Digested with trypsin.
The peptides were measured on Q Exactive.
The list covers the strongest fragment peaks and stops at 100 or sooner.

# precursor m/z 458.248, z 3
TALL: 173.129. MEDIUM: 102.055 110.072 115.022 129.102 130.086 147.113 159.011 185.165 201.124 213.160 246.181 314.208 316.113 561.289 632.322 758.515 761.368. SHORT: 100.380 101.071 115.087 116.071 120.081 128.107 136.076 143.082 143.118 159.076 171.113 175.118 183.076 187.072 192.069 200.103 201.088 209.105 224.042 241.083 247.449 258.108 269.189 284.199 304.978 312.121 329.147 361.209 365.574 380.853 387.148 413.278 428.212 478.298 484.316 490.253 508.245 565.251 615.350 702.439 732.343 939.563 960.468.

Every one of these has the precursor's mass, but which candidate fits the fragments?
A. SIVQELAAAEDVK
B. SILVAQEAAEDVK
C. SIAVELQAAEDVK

Best fit: B
b and y ions that find a matching peak: 7 for A, 12 for B and 7 for C.

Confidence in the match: 0.99
What each peak is: 101.071: imm. Q; 102.055: imm. E; 115.087: internal AA-CO; 129.102: y1-H2O; 130.086: y1-NH3; 143.082: internal AA; 143.118: internal VA-CO; 147.113: y1; 171.113: internal VA; 173.129: a2; 183.076: internal EA-H2O; 185.165: internal LV-CO; 200.103: internal AQ; 201.088: internal EA; 201.124: b2; 213.160: internal LV; 246.181: y2; 258.108: internal QE; 284.199: internal LVA; 314.208: b3; 316.113: internal AED; 329.147: internal AQE; 361.209: y3; 387.148: internal AAED; 413.278: b4; 428.212: internal VAQE; 484.316: b5; 490.253: y4; 561.289: y5; 632.322: y6; 761.368: y7; 960.468: y9